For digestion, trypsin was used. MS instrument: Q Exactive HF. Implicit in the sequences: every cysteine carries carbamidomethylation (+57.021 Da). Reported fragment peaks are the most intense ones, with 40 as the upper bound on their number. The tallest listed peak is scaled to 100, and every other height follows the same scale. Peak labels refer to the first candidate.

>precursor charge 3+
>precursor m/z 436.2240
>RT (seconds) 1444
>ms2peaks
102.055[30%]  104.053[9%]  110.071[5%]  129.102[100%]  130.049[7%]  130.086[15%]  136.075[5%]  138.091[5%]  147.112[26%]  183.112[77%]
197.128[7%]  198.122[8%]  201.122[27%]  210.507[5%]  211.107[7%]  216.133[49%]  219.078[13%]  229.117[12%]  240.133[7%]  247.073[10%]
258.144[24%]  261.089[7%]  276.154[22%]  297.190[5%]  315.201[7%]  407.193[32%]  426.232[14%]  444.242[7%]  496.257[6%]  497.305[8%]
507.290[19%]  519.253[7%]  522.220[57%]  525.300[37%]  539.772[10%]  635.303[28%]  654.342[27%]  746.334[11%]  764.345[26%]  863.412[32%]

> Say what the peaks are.
y1	147.11
y2	276.15
y3	407.19
y4	522.22
y5	635.30
y6	764.35
y7	863.41
y8(2+)	496.26
y9(2+)	539.77
b2	229.12
b4	444.24
y1-18	129.10
y1-17	130.09
y2-18	258.14
y6-18	746.33
b2-18	211.11
b4-18	426.23
b5-18	525.30
b6-18	654.34
a1	102.06
a2	201.12
internal SK-18	198.12
internal SK	216.13
internal DM-28	219.08
internal DM	247.07
internal ME	261.09
internal VSK-18	297.19
internal VSK	315.20
imm(M)	104.05

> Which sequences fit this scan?
EVSKVEIDMEK
Probability: 0.99

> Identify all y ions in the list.
y1, y2, y3, y4, y5, y6, y7, y8 and y9.

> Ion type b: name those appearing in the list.
b2 and b4.

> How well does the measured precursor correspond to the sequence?
Error +1.2 ppm vs. calculated m/z 436.2235.

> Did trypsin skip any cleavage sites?
Missed cleavages: 1; C-terminal to K4.